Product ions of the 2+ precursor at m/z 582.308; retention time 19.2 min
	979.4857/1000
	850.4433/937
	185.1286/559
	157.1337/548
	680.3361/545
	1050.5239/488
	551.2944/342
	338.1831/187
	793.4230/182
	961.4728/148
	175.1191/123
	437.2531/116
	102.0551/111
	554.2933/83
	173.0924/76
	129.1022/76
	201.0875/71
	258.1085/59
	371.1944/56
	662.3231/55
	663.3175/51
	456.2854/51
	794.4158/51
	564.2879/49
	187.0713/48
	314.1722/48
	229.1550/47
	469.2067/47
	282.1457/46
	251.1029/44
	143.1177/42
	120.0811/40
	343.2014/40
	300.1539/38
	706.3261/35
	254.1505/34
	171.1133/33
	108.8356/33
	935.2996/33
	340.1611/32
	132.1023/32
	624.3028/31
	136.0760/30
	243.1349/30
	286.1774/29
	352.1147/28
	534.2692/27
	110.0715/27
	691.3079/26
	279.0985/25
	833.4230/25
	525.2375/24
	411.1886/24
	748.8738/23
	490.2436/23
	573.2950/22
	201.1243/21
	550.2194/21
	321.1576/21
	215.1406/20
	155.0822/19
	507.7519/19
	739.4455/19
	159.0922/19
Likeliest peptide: LAEGLENVYR
Reliability: 99%
Modifications: none | Matched intensity: 85% | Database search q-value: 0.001 | Protein match: Aspartate aminotransferase (SAMN02745219_03141, A0A1M6LFM0) | Location: 256-265 | Observed mass: 1162.601 Da | Stretches of unproven order: none
Peak labels:
	979.4857/1000 [y8]
	850.4433/937 [y7]
	185.1286/559 [b2]
	157.1337/548 [a2]
	680.3361/545 [y5]
	1050.5239/488 [y9]
	551.2944/342 [y4]
	338.1831/187 [y2]
	793.4230/182 [y6]
	961.4728/148 [y8-H2O]
	175.1191/123 [y1]
	437.2531/116 [y3]
	102.0551/111 [imm. E]
	554.2933/83 [?]
	173.0924/76 [AE-CO internal]
	129.1022/76 [?]
	201.0875/71 [AE internal]
	258.1085/59 [AEG internal]
	371.1944/56 [b4]
	662.3231/55 [y5-H2O]
	663.3175/51 [y5-NH3]
	456.2854/51 [?]
	794.4158/51 [?]
	564.2879/49 [?]
	187.0713/48 [EG internal]
	314.1722/48 [b3]
	229.1550/47 [?]
	469.2067/47 [?]
	282.1457/46 [EGL-H2O internal]
	251.1029/44 [?]
	143.1177/42 [GL-CO internal]
	120.0811/40 [?]
	343.2014/40 [?]
	300.1539/38 [EGL internal]
	706.3261/35 [?]
	254.1505/34 [?]
	171.1133/33 [GL internal]
	108.8356/33 [?]
	935.2996/33 [?]
	340.1611/32 [?]
	132.1023/32 [?]
	624.3028/31 [?]
	136.0760/30 [imm. Y]
	243.1349/30 [LE internal]
	286.1774/29 [a3]
	352.1147/28 [?]
	534.2692/27 [y4-NH3]
	110.0715/27 [?]
	691.3079/26 [?]
	279.0985/25 [?]
	833.4230/25 [y7-NH3]
	525.2375/24 [?]
	411.1886/24 [?]
	748.8738/23 [?]
	490.2436/23 [y8^2]
	573.2950/22 [?]
	201.1243/21 [?]
	550.2194/21 [?]
	321.1576/21 [y2-NH3]
	215.1406/20 [LE-CO internal]
	155.0822/19 [?]
	507.7519/19 [?]
	739.4455/19 [?]
	159.0922/19 [?]

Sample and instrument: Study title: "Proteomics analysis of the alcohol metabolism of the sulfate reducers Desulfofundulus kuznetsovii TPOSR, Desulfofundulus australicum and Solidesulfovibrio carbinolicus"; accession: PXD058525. Sample details: organism: Desulfofundulus kuznetsovii; strain: TPOSR; material: cells; genotype: wild type; treatment: electron donor: lactate (control); dose: 20 mM; time: mid-exponential phase; setting: 55 °C. Protein cleavage by trypsin. Recorded with HCD fragmentation (instrument: Orbitrap Exploris 480).